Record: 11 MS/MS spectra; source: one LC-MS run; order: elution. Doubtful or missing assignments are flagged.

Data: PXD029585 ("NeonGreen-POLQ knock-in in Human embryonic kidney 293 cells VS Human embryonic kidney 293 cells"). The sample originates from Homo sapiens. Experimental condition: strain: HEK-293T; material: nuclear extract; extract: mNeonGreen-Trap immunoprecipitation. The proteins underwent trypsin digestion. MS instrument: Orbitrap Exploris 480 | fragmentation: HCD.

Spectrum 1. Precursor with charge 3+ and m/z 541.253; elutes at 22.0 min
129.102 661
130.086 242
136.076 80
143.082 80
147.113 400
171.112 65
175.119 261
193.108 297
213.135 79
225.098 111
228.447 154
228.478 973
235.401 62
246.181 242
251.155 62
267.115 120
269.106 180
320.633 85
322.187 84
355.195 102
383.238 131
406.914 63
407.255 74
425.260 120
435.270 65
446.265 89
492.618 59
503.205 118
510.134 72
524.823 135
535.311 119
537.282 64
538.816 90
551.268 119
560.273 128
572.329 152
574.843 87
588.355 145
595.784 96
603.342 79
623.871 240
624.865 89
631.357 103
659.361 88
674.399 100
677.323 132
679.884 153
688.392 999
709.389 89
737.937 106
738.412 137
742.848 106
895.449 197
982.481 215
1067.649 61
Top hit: HMYAHSGEHHLFR
Assignment confidence: confident, 99%
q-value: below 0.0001; From protein: Zinc finger protein 319 (ZNF319, Q9P2F9); Location: 276-288
Peak annotations:
- 136.076: imm(Y)
- 175.119: y(1)
- 269.106: b(2)
- 320.633: b(5)²⁺
- 322.187: y(2)
- 355.195: y(5)²⁺
- 435.270: y(3)
- 503.205: b(4)
- 551.268: y(9)-H2O²⁺
- 560.273: y(9)²⁺
- 572.329: y(4)
- 595.784: y(10)²⁺
- 677.323: y(11)²⁺
- 709.389: y(5)
- 742.848: y(12)²⁺
- 895.449: y(7)
- 982.481: y(8)

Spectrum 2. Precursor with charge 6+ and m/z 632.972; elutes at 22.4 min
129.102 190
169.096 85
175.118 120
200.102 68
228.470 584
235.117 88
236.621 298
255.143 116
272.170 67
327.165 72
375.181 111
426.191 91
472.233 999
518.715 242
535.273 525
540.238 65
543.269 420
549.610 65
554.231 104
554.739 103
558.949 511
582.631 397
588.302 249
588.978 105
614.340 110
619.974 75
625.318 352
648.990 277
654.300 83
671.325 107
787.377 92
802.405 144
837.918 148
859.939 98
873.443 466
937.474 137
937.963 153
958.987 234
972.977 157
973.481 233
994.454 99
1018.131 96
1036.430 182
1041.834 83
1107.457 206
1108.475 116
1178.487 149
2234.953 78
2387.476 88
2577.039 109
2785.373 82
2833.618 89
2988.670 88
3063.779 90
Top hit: KQRPARAGQPHSSSDAAQAPAEQPHSSSDAAQAPCPR
Assignment confidence: fairly confident, 90%
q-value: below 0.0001; From protein: DNA-3-methyladenine glycosylase (MPG, P29372); Location: 22-58
Peak annotations:
- 169.096: int(PA)
- 175.118: y(1)
- 200.102: int(AQ)
- 235.117: int(PH)
- 236.621: y(4)²⁺
- 255.143: y(2)-NH3
- 272.170: y(2)
- 375.181: y(3)
- 472.233: y(4)
- 535.273: b(15)³⁺
- 543.269: y(5)
- 558.949: b(16)³⁺
- 582.631: b(17)³⁺
- 614.340: b(11)²⁺
- 625.318: b(18)³⁺
- 648.990: b(19)³⁺
- 654.300: y(6)-NH3
- 671.325: y(6)
- 802.405: b(15)²⁺
- 837.918: b(16)²⁺
- 873.443: b(17)²⁺
- 937.474: b(18)²⁺
- 972.977: b(19)²⁺
- 973.481: b(19)²⁺ 13C

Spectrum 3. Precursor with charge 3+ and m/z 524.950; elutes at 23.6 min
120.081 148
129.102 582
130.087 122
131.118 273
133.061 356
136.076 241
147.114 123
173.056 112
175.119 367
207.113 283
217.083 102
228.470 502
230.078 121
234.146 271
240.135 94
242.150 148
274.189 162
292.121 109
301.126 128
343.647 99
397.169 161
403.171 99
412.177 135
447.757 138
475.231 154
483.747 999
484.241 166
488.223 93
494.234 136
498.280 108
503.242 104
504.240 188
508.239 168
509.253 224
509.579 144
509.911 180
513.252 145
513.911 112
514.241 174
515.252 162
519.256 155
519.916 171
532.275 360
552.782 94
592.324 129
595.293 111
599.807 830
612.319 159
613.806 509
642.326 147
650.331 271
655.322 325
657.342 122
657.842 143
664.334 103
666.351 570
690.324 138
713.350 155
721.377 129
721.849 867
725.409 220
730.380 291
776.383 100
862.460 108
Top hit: LQNIRDNVEKESK
Assignment confidence: fairly confident, 90%
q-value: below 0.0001; From protein: Protein MIS12 homolog (MIS12, Q9H081); Location: 188-200
Peak annotations:
- 129.102: y(1)-H2O
- 130.087: y(1)-NH3
- 147.114: y(1)
- 234.146: y(2)
- 242.150: b(2)
- 552.782: y(9)²⁺
- 657.342: y(11)-H2O²⁺
- 657.842: y(11)-NH3²⁺
- 666.351: y(11)²⁺
- 721.377: y(12)-H2O²⁺
- 730.380: y(12)²⁺

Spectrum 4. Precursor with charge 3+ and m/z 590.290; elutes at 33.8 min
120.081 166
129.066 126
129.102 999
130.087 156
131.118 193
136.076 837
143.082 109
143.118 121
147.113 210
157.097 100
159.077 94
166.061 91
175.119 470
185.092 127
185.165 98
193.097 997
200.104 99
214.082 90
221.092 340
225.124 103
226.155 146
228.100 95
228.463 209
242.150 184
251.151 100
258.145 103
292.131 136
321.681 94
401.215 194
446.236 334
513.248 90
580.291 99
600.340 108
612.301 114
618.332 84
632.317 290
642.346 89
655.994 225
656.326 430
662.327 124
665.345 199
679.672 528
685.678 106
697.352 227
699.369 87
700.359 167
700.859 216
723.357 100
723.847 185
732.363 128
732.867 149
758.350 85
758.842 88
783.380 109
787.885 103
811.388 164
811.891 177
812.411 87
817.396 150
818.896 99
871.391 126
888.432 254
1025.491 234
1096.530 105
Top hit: IQQGM(ox)VAHACNPNTLR
Assignment confidence: fairly confident, 90%
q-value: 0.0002; From protein: Zinc finger protein 714 (ZNF714, Q96N38); Location: 501-516
Peak annotations:
- 175.119: y(1)
- 225.124: b(2)-NH3
- 242.150: b(2)
- 513.248: y(9)²⁺
- 600.340: y(5)
- 697.352: y(6)-NH3
- 817.396: y(7)
- 888.432: y(8)
- 1025.491: y(9)
- 1096.530: y(10)

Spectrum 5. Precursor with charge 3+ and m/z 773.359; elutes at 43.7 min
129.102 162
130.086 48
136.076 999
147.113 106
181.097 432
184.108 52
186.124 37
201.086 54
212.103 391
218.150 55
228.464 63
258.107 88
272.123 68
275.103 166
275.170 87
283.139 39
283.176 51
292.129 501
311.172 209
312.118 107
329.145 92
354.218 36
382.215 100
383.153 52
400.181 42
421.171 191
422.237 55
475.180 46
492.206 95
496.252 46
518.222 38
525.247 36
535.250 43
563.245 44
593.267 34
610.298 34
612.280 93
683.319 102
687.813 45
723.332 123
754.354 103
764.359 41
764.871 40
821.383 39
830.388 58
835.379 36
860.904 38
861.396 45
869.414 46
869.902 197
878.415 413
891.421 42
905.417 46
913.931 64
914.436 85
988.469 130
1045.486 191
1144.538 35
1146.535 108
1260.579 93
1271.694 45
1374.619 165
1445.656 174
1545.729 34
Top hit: YQEAAPNVANNTGPHAASCFGAK
Assignment confidence: confident, 99%
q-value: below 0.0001; From protein: Catenin delta-1 (CTNND1, O60716); Location: 600-622
Peak annotations:
- 129.102: y(1)-H2O
- 130.086: y(1)-NH3
- 136.076: imm(Y)
- 147.113: y(1)
- 184.108: int(PN-CO)
- 201.086: int(EA)
- 212.103: int(PN)
- 218.150: y(2)
- 258.107: int(QE)
- 272.123: int(EAA)
- 275.103: b(2)-NH3
- 275.170: y(3)
- 283.139: int(APN)
- 292.129: b(2)
- 311.172: int(PNV)
- 329.145: int(QEA)
- 400.181: int(QEAA)
- 421.171: b(3)
- 422.237: y(4)
- 475.180: b(4)-NH3
- 492.206: b(4)
- 496.252: int(PNVAN)
- 525.247: y(5)
- 535.250: a(5)
- 563.245: b(5)
- 612.280: y(6)
- 683.319: y(7)
- 687.813: y(14)²⁺
- 723.332: y(15)²⁺
- 754.354: y(8)
- 764.359: y(16)-NH3²⁺
- 869.414: y(18)-H2O²⁺
- 869.902: y(18)-NH3²⁺
- 878.415: y(18)²⁺
- 891.421: y(9)
- 905.417: y(19)-NH3²⁺
- 913.931: y(19)²⁺
- 914.436: y(19)²⁺ 13C
- 988.469: y(10)
- 1045.486: y(11)
- 1146.535: y(12)
- 1260.579: y(13)
- 1374.619: y(14)
- 1445.656: y(15)

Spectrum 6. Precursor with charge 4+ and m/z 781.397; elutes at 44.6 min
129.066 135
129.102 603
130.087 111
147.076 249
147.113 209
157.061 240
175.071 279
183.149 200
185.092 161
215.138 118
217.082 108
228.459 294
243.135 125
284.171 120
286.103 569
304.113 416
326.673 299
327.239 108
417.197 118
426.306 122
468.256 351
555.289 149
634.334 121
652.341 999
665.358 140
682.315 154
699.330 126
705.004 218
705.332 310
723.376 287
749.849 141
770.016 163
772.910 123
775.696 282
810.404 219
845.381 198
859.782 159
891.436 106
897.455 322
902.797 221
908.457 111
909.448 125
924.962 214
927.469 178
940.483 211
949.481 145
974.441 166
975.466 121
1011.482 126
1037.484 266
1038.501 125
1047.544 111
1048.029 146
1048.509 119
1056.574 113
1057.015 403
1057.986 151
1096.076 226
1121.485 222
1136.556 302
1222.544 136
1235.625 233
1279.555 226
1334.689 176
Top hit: SSELEGDTITLKPRPSADLTNSSAPSPSHK
Assignment confidence: confident, 99%
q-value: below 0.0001; From protein: Serine/threonine-protein kinase MARK2 (MARK2, Q7KZI7); Location: 365-394
Peak annotations:
- 129.102: y(1)-H2O
- 130.087: y(1)-NH3
- 147.076: a(2)
- 147.113: y(1)
- 157.061: b(2)-H2O
- 175.071: b(2)
- 185.092: int(PS)
- 215.138: int(TI)
- 217.082: int(SE)
- 243.135: int(EL)
- 284.171: y(2)
- 286.103: b(3)-H2O
- 304.113: b(3)
- 326.673: y(6)²⁺
- 417.197: b(4)
- 468.256: y(4)
- 555.289: y(5)
- 634.334: y(6)-H2O
- 652.341: y(6)
- 723.376: y(7)
- 749.849: y(15)²⁺
- 810.404: y(8)
- 859.782: y(25)³⁺
- 897.455: y(9)
- 902.797: y(26)³⁺
- 924.962: y(18)²⁺
- 940.483: y(27)³⁺
- 949.481: b(18)²⁺
- 1011.482: y(10)
- 1047.544: b(20)-H2O²⁺
- 1048.029: b(20)-NH3²⁺
- 1096.076: y(21)²⁺

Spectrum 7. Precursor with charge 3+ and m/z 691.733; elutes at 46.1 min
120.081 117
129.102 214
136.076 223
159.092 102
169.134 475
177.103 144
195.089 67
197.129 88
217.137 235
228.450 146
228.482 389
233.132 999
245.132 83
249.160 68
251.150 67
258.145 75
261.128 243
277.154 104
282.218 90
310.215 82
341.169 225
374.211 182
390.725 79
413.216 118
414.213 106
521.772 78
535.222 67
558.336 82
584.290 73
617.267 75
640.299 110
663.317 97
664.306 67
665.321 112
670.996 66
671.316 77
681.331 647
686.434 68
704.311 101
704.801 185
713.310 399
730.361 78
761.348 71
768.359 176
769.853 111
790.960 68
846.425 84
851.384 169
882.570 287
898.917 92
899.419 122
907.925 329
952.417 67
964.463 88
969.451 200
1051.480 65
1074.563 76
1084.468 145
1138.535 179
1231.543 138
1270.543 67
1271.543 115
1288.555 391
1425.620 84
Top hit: LEHIDGVNLTVPVKAPSRK
Assignment confidence: tentative, 60%
Peak annotations:
- 129.102: y(1)-H2O
- 558.336: y(5)
- 665.321: b(6)
- 686.434: y(6)
- 790.960: y(15)²⁺
- 1074.563: b(10)-H2O

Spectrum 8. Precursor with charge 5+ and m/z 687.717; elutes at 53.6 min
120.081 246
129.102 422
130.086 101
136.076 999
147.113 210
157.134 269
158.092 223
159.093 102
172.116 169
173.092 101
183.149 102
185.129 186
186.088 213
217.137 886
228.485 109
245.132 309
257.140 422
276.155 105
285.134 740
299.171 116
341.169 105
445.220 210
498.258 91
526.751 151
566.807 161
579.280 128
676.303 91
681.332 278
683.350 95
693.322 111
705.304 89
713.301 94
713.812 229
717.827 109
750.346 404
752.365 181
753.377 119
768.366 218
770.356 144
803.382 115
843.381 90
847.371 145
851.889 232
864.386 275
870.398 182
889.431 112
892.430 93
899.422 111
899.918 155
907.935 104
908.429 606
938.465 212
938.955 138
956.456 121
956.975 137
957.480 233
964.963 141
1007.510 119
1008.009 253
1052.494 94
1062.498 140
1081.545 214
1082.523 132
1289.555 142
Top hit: HFPEAGIHYPDSTTGDGKPLATDYNGNCSLEK
Assignment confidence: fairly confident, 90%
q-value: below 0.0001; From protein: NADH dehydrogenase [ubiquinone] 1 alpha subcomplex subunit 10, mitochondrial (NDUFA10, O95299); Location: 85-116
Peak annotations:
- 120.081: imm(F)
- 129.102: y(1)-H2O
- 130.086: y(1)-NH3
- 136.076: imm(Y)
- 147.113: y(1)
- 257.140: a(2)
- 276.155: y(2)
- 285.134: b(2)
- 445.220: b(8)²⁺
- 498.258: int(PLATD)
- 526.751: b(9)²⁺
- 579.280: y(5)
- 676.303: b(12)²⁺
- 693.322: y(6)
- 717.827: b(13)-H2O²⁺
- 750.346: y(7)
- 752.365: b(7)
- 803.382: b(23)³⁺
- 864.386: y(8)
- 889.431: b(8)
- 1052.494: b(9)

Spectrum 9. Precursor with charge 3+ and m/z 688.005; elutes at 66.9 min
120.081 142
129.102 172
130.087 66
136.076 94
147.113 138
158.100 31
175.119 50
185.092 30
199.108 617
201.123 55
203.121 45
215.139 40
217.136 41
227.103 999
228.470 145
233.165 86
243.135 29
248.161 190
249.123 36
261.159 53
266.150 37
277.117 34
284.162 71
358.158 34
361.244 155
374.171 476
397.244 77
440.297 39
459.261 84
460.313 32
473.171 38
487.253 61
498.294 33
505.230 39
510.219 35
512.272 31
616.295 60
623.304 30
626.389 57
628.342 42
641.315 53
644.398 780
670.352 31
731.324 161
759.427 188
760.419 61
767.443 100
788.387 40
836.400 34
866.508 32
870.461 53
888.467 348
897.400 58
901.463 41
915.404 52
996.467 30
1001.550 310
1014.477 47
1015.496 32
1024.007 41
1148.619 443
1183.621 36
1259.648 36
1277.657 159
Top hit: RLAVPTEVSTEVPEMDTST
Assignment confidence: tentative, 60%
Peak annotations:
- 440.297: b(4)
- 767.443: b(7)
- 866.508: b(8)
- 1183.621: b(11)
Another precursor seems to contribute: PEFLEDPSVLTK, charge 2, m/z 687.86; its peaks: y(1) 147.113, b(2) 227.103, y(2) 248.161, y(3) 361.244, b(3) 374.171, y(4) 460.313, b(4) 487.253, b(5) 616.295, y(6) 644.398, b(6) 731.324, y(7) 759.427, y(8) 888.467, b(8) 915.404, y(9) 1001.550, b(9) 1014.477, y(10) 1148.619, y(11) 1277.657

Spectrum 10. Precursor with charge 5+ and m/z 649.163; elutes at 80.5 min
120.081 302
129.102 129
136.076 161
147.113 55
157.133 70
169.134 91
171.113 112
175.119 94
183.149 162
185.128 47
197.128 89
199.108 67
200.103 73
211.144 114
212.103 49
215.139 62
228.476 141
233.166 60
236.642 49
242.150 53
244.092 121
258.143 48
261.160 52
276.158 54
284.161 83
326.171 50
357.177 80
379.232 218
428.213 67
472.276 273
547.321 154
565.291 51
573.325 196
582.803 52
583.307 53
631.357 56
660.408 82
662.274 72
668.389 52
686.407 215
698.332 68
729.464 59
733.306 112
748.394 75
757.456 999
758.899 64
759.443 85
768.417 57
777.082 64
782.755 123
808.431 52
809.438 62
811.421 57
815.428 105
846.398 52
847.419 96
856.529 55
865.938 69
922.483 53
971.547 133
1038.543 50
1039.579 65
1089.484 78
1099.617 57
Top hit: TPLEQEIFNLLHKNKQPVTDPLLTPVEK
Assignment confidence: fairly confident, 90%
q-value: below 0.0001; From protein: U3 small nucleolar RNA-associated protein 14 homolog A (UTP14A, Q9BVJ6); Location: 182-209
Peak annotations:
- 120.081: imm(F)
- 129.102: y(1)-H2O
- 147.113: y(1)
- 171.113: a(2)
- 199.108: b(2)
- 236.642: y(4)²⁺
- 258.143: y(2)-H2O
- 276.158: y(2)
- 326.171: int(DPL)
- 472.276: y(4)
- 573.325: y(5)
- 686.407: y(6)
- 698.332: b(6)
- 782.755: b(20)³⁺
- 811.421: b(7)

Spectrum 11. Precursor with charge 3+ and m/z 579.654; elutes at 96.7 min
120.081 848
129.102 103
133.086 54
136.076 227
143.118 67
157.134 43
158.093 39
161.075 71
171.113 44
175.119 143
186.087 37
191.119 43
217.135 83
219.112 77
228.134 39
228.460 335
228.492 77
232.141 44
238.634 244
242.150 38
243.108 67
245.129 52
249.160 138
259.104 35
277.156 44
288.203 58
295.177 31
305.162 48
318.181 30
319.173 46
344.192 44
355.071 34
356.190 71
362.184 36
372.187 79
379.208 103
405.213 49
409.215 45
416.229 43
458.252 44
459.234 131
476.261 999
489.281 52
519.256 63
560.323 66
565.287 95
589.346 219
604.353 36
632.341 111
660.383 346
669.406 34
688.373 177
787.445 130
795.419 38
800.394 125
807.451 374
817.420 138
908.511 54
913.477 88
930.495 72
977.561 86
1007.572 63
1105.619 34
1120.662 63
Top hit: YIQNLQGLFALPFGR
Assignment confidence: confident, 99%
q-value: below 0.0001; From protein: E3 ubiquitin-protein ligase TRIP12 (TRIP12, Q14669); Location: 1669-1683
Peak annotations:
- 120.081: imm(F)
- 136.076: imm(Y)
- 143.118: int(GL-CO)
- 158.093: y(1)-NH3
- 171.113: int(GL)
- 175.119: y(1)
- 186.087: int(QG)
- 191.119: int(FA-CO)
- 217.135: int(PF-CO)
- 219.112: int(FA)
- 228.134: int(NL)
- 232.141: y(2)
- 238.634: y(4)²⁺
- 242.150: int(IQ)
- 243.108: int(QN)
- 245.129: int(PF)
- 249.160: a(2)
- 277.156: b(2)
- 295.177: y(5)²⁺
- 318.181: int(GLF)
- 356.190: int(IQN)
- 362.184: y(3)-NH3
- 379.208: y(3)
- 405.213: b(3)
- 458.252: y(4)-H2O
- 459.234: y(4)-NH3
- 476.261: y(4)
- 489.281: y(9)²⁺
- 519.256: b(4)
- 589.346: y(5)
- 632.341: b(5)
- 660.383: y(6)
- 787.445: y(14)²⁺
- 800.394: b(7)-NH3
- 807.451: y(7)
- 817.420: b(7)
- 913.477: b(8)-NH3
- 977.561: y(9)
- 1105.619: y(10)
Another precursor seems to contribute: GMGGAFVLVLYDEIKK, charge 3, m/z 580.65; its peaks: y(6) 795.419, y(7) 908.511, y(8) 1007.572, y(9) 1120.662